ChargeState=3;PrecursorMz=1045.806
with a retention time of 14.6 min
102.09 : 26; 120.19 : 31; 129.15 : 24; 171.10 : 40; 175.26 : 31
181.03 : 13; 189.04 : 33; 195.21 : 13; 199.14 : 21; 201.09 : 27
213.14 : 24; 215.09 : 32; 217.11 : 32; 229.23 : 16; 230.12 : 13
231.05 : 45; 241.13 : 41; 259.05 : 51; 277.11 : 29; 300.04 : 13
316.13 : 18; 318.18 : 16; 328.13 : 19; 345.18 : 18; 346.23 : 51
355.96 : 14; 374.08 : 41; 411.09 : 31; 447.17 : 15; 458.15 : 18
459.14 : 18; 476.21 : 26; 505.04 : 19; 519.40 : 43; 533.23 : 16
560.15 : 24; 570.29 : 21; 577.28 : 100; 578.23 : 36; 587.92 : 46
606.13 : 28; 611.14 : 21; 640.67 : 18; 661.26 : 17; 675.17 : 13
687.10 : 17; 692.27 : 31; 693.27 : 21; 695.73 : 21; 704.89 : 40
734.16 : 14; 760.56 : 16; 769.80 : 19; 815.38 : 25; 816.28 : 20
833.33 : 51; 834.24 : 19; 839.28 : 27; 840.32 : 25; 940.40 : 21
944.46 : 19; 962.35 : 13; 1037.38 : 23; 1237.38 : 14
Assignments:
175.26	y1
345.18	y3
476.21	y4
577.28	y5
692.27	y6
839.28	y7
940.40	y8
1037.38	y9
519.40	y9++
259.05	b2
374.08	b3
505.04	b4
606.13	b5
734.16	b6
833.33	b7
962.35	b8
328.13	y3-NH3
458.15	y4-H2O
815.38	b7-H2O
944.46	b8-H2O
102.09	a1
231.05	a2
346.23	a3
769.80	b13-NH3++ or b13-H2O++
120.19	immonium F
578.23	y5 isotope
834.24	b7 isotope
ID: EEDMTKVEFETSEEVDVTPTFDTMGLR 0.99
Molecular formula: C133H207N31O52S2 | Monoisotopic mass: 3134.3948 Da | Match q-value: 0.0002 | Measured neutral mass: 3134.396 Da | Order not shown by the fragments: F9-T18, G25-L26

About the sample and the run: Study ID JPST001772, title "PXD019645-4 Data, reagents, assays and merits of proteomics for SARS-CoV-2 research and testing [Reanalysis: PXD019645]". Cleavage enzyme: trypsin. Instrument | Orbitrap Fusion Lumos. Fragment m/z values are accurate only to about 0.5.